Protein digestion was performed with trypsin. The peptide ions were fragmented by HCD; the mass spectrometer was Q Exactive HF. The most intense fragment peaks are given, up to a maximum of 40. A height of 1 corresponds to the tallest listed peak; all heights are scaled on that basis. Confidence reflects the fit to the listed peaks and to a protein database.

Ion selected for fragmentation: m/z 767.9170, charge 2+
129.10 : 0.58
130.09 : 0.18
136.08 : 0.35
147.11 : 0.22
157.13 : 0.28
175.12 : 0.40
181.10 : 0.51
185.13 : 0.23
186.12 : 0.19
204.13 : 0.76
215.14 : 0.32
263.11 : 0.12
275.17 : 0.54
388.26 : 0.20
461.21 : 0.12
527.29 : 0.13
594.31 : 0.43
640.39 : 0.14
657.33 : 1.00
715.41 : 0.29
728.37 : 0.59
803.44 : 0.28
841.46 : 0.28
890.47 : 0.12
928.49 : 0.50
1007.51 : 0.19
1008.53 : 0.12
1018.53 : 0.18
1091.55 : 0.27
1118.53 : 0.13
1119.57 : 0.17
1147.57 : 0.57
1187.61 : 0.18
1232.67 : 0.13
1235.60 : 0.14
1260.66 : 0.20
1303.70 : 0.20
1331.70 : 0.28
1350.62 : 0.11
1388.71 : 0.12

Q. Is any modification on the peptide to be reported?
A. No, nothing to report.

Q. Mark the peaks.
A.
mz,ion
147.11,y1 +K
204.13,y2 +G
275.17,y3 +A
388.26,y4 +L
1008.53,y9
527.29,b5
803.44,b7 +LY
890.47,b8 +S
1018.53,b9 +Q
1147.57,b10 +E
1260.66,b11 +L
1331.70,b12 +A
1388.71,b13 +G
129.10,y1-H2O
130.09,y1-NH3
186.12,y2-H2O
1119.57,y10-H2O
1303.70,y12-H2O
1232.67,a11
136.08,Imm-Y

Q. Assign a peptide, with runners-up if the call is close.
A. GRLAELYSQELAGK - 0.99
Further peaks fit a co-eluting peptide: ALDGSYSLAPVGGGDR (2+), giving y1 175.12, b2 185.13, y5 461.21, y7 657.33, y8 728.37, y9 841.46, y10 928.49, y11 1091.55, y13 1235.60, y14 1350.62